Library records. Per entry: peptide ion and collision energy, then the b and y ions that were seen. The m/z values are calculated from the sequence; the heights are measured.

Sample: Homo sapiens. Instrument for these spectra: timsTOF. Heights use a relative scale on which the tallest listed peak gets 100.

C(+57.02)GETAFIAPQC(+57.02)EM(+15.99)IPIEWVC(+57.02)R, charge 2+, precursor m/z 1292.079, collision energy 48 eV
  pic 434.2180 / 52.7 y3
  pic 620.2973 / 54.5 y4
  pic 666.2552 / 57.3 b6
  pic 779.3392 / 66.4 b7
  pic 850.3763 / 41.8 b8
  pic 947.4291 / 37.3 b9
  pic 959.4767 / 31.8 y7
  pic 1072.5608 / 100.0 y8
  pic 1624.6804 / 46.4 b14

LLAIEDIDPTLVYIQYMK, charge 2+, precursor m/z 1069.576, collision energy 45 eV
  pic 278.1533 / 23.9 y2
  pic 298.2125 / 24.9 b3
  pic 411.2966 / 28.3 b4
  pic 441.2166 / 23.4 y3
  pic 540.3392 / 32.7 b5
  pic 569.2752 / 29.3 y4
  pic 655.3661 / 33.2 b6
  pic 682.3593 / 20.5 y5
  pic 768.4502 / 39.5 b7
  pic 845.4226 / 36.6 y6
  pic 883.4771 / 38.5 b8
  pic 944.4910 / 100.0 y7
  pic 1158.6228 / 28.3 y9
  pic 1194.6616 / 33.2 b11
  pic 1255.6755 / 20.0 y10
  pic 1293.7301 / 19.0 b12
  pic 1370.7024 / 26.3 y11
  pic 1598.8135 / 44.4 y13
  pic 1697.9360 / 20.5 b15

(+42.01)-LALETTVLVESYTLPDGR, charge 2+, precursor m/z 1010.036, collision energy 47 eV
  pic 340.2231 / 21.6 b3
  pic 347.1674 / 10.1 y3
  pic 444.2201 / 100.0 y4
  pic 469.2657 / 25.7 b4
  pic 557.3042 / 22.9 y5
  pic 570.3134 / 13.9 b5
  pic 658.3519 / 13.9 y6
  pic 671.3610 / 18.0 b6
  pic 770.4294 / 26.8 b7
  pic 821.4152 / 16.9 y7
  pic 883.5135 / 27.6 b8
  pic 908.4472 / 42.4 y8
  pic 982.5819 / 18.6 b9
  pic 1037.4899 / 22.7 y9
  pic 1111.6245 / 10.9 b10
  pic 1136.5582 / 13.1 y10
  pic 1198.6565 / 16.9 b11
  pic 1249.6423 / 10.1 y11
  pic 1348.7107 / 15.3 y12
  pic 1449.7584 / 13.4 y13
  pic 1550.8060 / 12.8 y14

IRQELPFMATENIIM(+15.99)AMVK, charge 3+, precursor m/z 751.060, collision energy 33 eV
  pic 246.1812 / 46.7 y2
  pic 354.6928 / 74.3 y6^2
  pic 369.2189 / 49.5 b6^2
  pic 377.2217 / 34.1 y3
  pic 411.2348 / 78.5 y7^2
  pic 442.7531 / 55.6 b7^2
  pic 448.2588 / 18.2 y4
  pic 508.2733 / 100.0 b8^2
  pic 527.2936 / 17.3 b4
  pic 543.7919 / 46.7 b9^2
  pic 583.3014 / 43.0 y10^2
  pic 594.3157 / 77.1 b10^2
  pic 595.2942 / 15.9 y5
  pic 640.3777 / 68.7 b5
  pic 658.8370 / 35.1 b11^2
  pic 684.3402 / 21.0 y12^2
  pic 708.3783 / 90.2 y6
  pic 715.8585 / 47.7 b12^2
  pic 737.4305 / 23.4 b6
  pic 772.4005 / 20.1 b13^2
  pic 806.4008 / 29.9 y14^2
  pic 821.4623 / 18.7 y7
  pic 884.4988 / 60.7 b7
  pic 935.5052 / 23.4 y8
  pic 937.9788 / 23.4 b16^2
  pic 991.4934 / 23.4 y17^2
  pic 1003.4990 / 21.5 b17^2
  pic 1015.5394 / 34.1 b8
  pic 1064.5479 / 16.4 y9
  pic 1086.5764 / 12.6 b9
  pic 1165.5956 / 20.1 y10
  pic 1187.6241 / 26.6 b10
  pic 1236.6327 / 28.0 y11